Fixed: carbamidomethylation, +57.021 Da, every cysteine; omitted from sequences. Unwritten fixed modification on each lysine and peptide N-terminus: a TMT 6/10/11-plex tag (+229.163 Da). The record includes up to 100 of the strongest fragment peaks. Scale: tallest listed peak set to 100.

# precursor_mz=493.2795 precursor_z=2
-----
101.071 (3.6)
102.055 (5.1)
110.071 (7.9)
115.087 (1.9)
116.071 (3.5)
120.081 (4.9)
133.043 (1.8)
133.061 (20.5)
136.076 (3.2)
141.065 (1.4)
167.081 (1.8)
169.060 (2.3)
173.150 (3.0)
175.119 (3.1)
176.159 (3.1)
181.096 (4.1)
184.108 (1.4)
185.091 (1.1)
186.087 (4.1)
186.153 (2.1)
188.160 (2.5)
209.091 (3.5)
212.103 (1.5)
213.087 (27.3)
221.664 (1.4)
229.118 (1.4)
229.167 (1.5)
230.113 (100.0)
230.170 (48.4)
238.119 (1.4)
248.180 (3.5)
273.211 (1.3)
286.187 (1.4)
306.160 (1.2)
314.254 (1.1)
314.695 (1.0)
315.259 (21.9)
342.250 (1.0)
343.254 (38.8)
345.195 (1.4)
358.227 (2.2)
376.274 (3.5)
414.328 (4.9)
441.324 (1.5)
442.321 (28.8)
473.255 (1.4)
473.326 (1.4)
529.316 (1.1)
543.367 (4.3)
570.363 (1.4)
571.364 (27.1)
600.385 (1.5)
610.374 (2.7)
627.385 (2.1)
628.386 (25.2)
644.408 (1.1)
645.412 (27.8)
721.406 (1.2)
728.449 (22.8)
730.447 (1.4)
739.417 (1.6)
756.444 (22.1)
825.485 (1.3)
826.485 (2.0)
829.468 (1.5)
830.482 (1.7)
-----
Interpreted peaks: 133.06 (y1+ +N), 230.11 (y2+ +P), 343.25 (b1+ +I), 442.32 (b2+ +V), 571.36 (b3+ +E), 628.39 (b4+ +G), 756.44 (b5+ +Q), 212.10 (y2-H2O+), 213.09 (y2-NH3+), 610.37 (b4-H2O+), 739.42 (b5-NH3+), 315.26 (a1+), 414.33 (a2+), 543.37 (a3+), 728.45 (a5+), 186.09 (int(GQ)), 229.12 (int(VE)), 101.07 (Q immonium), 102.06 (E immonium), 230.17 (cleaved tag)
Call: IVEGQPN
Confidence: confident
Modified residues: only the fixed ones
Mass error: +0.1 ppm
Share of listed intensity explained: 77%
Cleavages seen: 6 of 6
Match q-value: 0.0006
Species: Equus caballus
Residues whose order the peaks leave open: none

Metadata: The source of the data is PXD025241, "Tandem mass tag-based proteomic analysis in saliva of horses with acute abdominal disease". Organism(s): Equus caballus. Recorded for this sample: material: saliva; mixed conditions: acute abdominal disease and healthy horses with pooled internal standard. The protein sample was treated with trypsin for digestion. Acquisition instrument: Q Exactive Plus.